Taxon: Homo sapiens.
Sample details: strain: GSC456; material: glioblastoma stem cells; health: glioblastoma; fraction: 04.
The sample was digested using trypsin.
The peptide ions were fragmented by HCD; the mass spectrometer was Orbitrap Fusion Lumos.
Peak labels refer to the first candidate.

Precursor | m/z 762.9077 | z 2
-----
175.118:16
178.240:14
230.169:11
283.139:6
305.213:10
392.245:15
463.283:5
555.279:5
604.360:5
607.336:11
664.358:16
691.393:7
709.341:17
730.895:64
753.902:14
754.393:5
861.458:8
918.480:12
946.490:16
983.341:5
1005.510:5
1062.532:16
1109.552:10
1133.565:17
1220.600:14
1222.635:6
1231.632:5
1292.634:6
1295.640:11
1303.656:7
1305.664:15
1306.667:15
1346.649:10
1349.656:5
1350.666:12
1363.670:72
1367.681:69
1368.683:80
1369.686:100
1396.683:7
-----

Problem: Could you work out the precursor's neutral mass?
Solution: Evaluating 2 × (m/z − 1.00728) gives 1523.801 Da.

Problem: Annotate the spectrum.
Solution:
ion	m/z
y1	175.118
internal PGQ	283.139
intact tag	305.213
b1	392.245
b2	463.283
b4	607.336
b5	664.358
parent-H2O++	753.902
parent-NH3++	754.393
y7	861.458
y8	918.480
b8	946.490
y9	1005.510
y10	1062.532
b9	1109.552
y11	1133.565
b10	1222.635

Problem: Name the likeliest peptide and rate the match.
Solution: [+304.2071]-SAGSGPGQYLQR 0.99

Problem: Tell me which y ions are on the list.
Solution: y1, y7, y8, y9, y10 and y11.